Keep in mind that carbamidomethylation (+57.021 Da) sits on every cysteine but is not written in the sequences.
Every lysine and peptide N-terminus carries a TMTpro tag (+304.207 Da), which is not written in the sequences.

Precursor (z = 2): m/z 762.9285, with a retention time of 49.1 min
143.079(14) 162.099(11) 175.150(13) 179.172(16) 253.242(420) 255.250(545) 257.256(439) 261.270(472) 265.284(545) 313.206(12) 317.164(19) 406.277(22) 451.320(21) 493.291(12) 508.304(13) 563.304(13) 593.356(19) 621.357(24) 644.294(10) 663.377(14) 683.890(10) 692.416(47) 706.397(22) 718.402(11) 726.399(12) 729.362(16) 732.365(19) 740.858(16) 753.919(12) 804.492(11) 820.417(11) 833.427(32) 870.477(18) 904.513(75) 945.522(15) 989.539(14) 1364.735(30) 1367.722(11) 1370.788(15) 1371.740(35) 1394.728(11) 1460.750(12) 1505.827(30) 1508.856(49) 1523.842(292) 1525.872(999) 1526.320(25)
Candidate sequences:
  TSQPDGPSK - 0.90
PTMs: only the fixed ones; Chemical formula: C53[13C]14H111N13[15N]4O22; Monoisotopic mass: 1523.8441 Da; Mass error: -1.1 ppm; Organism: Cricetulus griseus; Measured neutral mass: 1523.842 Da
What each peak is:
  904.513 y6
  692.416 y4
  833.427 b5
  621.357 b3
  451.320 y1
  593.356 a3
  493.291 b2
  753.919 parent-H2O++
  718.402 b4

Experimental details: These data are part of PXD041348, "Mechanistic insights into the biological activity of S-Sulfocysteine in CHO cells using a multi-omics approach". The sample was sourced from Cricetulus griseus. Proteins were subjected to digestion with trypsin. Acquisition instrument: timsTOF Pro.